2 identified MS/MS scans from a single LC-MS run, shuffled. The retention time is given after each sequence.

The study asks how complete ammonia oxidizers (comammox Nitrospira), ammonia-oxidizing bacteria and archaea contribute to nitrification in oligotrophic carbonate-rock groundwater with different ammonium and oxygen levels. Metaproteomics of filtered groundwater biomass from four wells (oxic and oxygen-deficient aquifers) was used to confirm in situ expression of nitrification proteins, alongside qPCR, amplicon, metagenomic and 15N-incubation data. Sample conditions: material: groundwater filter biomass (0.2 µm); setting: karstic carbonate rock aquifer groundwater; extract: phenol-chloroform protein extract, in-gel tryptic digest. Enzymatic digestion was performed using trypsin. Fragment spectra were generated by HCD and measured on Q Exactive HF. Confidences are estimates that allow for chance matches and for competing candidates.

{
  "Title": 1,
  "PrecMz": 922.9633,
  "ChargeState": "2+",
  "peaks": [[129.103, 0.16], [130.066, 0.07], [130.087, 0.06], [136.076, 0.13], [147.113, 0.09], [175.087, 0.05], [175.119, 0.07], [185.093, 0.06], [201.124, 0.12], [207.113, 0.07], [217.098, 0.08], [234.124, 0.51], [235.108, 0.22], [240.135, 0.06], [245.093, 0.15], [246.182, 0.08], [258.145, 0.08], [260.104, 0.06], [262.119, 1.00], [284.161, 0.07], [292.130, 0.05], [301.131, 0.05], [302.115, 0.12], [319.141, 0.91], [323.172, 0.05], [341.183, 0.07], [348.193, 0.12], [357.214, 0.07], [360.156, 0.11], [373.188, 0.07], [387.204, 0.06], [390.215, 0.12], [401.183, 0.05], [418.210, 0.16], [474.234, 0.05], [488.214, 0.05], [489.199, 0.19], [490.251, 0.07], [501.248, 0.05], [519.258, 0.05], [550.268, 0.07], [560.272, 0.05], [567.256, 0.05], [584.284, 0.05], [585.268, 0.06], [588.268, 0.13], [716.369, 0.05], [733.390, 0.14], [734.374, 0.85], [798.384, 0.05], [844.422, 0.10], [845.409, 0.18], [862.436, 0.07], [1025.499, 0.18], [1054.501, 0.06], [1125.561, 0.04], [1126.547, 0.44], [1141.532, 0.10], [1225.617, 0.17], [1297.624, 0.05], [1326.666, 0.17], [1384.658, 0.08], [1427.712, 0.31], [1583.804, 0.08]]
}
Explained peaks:
mz,ion
129.103,y1-H2O
130.087,y1-NH3
136.076,Y immonium
147.113,y1
201.124,int VT
234.124,a2
240.135,int GVT-H2O
245.093,b2-NH3
246.182,y2
258.145,int GVT
262.119,b2
292.130,int YQ
301.131,b3-H2O
302.115,b3-NH3
319.141,b3
357.214,y3-H2O
360.156,int PFD
373.188,int QPF
390.215,a4
401.183,b4-NH3
418.210,b4
488.214,int QPFD
489.199,int PFDQ[+0.9840]
490.251,y4
501.248,b5-H2O
519.258,b5
588.268,int PFDQ[+0.9840]V
716.369,y6-H2O
734.374,y6
844.422,y7-H2O
845.409,y7-NH3
862.436,y7
1025.499,y8
1126.547,y9
1225.617,y10
1326.666,y11
1427.712,y12
1583.804,y14
Putative peptide: NFGVTTVTYQPFDQ[+0.9840]VK
Estimated probability: 0.95
Elution time: 56.7 minutes

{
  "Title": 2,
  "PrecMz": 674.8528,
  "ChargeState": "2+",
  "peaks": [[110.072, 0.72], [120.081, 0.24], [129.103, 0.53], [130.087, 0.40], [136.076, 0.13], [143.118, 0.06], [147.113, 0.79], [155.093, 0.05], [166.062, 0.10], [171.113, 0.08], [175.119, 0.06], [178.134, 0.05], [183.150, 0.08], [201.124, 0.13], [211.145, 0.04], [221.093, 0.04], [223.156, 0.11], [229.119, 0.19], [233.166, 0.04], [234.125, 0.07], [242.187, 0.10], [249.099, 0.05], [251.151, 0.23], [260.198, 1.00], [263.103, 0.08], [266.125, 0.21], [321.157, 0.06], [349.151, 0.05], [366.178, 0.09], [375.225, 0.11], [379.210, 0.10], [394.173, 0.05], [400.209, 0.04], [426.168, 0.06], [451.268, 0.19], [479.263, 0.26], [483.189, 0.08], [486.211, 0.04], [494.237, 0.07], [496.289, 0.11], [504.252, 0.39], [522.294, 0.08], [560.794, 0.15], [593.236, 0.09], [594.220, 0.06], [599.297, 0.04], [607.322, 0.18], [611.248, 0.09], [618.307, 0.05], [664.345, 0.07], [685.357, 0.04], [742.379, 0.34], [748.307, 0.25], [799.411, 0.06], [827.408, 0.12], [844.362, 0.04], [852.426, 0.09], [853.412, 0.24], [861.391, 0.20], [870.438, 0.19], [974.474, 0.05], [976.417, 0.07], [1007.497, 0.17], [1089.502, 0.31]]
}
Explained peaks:
mz,ion
110.072,H immonium
120.081,F immonium
129.103,y1-H2O
130.087,y1-NH3
136.076,Y immonium
147.113,y1
201.124,a2
221.093,int GY
223.156,int IH-CO
229.119,b2
242.187,y2-H2O
251.151,int IH
260.198,y2
263.103,int FD
266.125,int HQ
349.151,int QGY
366.178,int DIH
375.225,y3
379.210,int IHQ
426.168,int YFD
451.268,a4
479.263,b4
483.189,int GYFD
486.211,int HQGY
494.237,int DIHQ
504.252,y8²⁺
522.294,y4
560.794,y9²⁺
607.322,b5
618.307,y10²⁺
664.345,b6
685.357,y5
742.379,y6
799.411,a7
827.408,b7
852.426,y7-H2O
853.412,y7-NH3
870.438,y7
974.474,b8
1007.497,y8
1089.502,b9
Putative peptide: LDIHQGYFDLK
Estimated probability: 0.99
Elution time: 46.3 minutes